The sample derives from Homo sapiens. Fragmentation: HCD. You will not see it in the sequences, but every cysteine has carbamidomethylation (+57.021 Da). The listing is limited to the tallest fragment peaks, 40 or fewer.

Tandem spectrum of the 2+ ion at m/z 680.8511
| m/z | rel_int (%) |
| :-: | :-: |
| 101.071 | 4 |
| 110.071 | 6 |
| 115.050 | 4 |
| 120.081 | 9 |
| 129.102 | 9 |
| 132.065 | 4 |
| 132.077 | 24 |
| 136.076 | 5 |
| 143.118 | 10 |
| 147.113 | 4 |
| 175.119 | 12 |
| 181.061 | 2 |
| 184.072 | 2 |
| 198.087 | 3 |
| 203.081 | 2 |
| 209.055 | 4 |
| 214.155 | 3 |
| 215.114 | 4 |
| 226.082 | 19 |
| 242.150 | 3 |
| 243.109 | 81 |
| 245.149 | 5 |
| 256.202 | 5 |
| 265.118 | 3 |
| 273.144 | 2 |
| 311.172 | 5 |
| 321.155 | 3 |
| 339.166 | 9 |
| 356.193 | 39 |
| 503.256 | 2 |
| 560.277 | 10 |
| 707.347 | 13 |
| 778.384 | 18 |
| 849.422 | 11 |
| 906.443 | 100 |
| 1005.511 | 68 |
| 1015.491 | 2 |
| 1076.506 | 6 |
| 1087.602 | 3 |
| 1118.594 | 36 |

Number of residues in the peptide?
14 amino acid residues.

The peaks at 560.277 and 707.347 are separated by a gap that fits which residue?
The spacing comes out at 147.070. That corresponds to phenylalanine (F), residue mass 147.068.

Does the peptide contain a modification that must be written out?
Yes. On the peptide: deamidation on Q13.

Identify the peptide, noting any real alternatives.
NQLVGAAFGAAGQ(+0.98)R
Confidence in the match: very high

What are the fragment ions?
101.071 is imm(Q); 120.081 is imm(F); 175.119 is y(1); 214.155 is internal QL-CO; 215.114 is a(2); 226.082 is b(2)-NH3; 242.150 is internal QL; 243.109 is b(2); 339.166 is b(3)-NH3; 356.193 is b(3); 503.256 is y(5); 560.277 is y(6); 707.347 is y(7); 778.384 is y(8); 849.422 is y(9); 906.443 is y(10); 1005.511 is y(11); 1118.594 is y(12)

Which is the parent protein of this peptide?
Methylmalonate-semialdehyde/malonate-semialdehyde dehydrogenase [acylating], mitochondrial (ALDH6A1, Q02252), residues 303 to 316.

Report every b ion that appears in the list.
b2 and b3.

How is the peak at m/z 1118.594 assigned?
m/z 1118.594 is labelled y(12), which refers to the last 12 residues (LVGAAFGAAGQR), charge 1+.

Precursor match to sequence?
Computed m/z 680.8520, giving -1.4 ppm error.